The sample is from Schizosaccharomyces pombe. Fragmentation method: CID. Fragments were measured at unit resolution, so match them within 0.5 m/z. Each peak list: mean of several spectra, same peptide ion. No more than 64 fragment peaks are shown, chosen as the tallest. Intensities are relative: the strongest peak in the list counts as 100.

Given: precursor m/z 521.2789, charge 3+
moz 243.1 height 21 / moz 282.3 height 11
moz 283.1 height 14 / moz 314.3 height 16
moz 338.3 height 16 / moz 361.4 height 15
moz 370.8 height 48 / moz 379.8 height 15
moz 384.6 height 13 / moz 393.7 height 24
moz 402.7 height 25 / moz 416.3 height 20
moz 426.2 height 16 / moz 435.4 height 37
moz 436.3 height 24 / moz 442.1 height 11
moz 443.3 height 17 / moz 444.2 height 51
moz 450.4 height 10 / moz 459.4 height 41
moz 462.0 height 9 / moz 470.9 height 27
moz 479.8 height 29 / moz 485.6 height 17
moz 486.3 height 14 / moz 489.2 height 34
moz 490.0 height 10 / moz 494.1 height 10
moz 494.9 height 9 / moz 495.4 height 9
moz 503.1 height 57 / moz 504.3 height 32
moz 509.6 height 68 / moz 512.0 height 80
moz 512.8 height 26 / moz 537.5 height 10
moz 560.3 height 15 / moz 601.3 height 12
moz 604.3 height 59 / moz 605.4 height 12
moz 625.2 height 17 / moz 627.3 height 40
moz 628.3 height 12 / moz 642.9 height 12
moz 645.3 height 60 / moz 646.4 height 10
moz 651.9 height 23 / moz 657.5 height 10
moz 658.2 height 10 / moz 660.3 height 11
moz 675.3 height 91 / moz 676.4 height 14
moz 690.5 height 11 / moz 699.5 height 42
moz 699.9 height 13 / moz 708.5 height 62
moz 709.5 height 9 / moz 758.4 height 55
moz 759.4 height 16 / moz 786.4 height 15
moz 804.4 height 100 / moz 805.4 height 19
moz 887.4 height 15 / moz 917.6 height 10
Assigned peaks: 243.1 is y2-NH3 | 338.3 is y6²⁺ | 370.8 is b6-H2O²⁺ | 379.8 is b6²⁺ | 402.7 is y7²⁺ | 426.2 is b3-NH3 | 435.4 is b7-H2O²⁺ | 443.3 is b3 | 444.2 is b7²⁺ | 459.4 is y8²⁺ | 470.9 is b8-H2O²⁺ | 479.8 is b8²⁺ | 489.2 is y4 | 509.6 is y9²⁺ | 537.5 is b9²⁺ | 560.3 is y10²⁺ | 601.3 is b10²⁺ | 604.3 is y5 | 605.4 is y5 isotope | 627.3 is b5-H2O | 642.9 is b11-H2O²⁺ | 645.3 is b5 | 646.4 is b5 isotope | 651.9 is b11²⁺ | 675.3 is y6 | 676.4 is y6 isotope | 699.5 is b12-H2O²⁺ | 708.5 is b12²⁺ | 758.4 is b6 | 759.4 is b6 isotope | 804.4 is y7 | 805.4 is y7 isotope | 887.4 is b7
Possible peptides:
1) KWQTTIEADQTIK (99%)
Mods: none
Explained intensity: 67%
Organism: Schizosaccharomyces pombe
Order not shown by the fragments: K1-Q3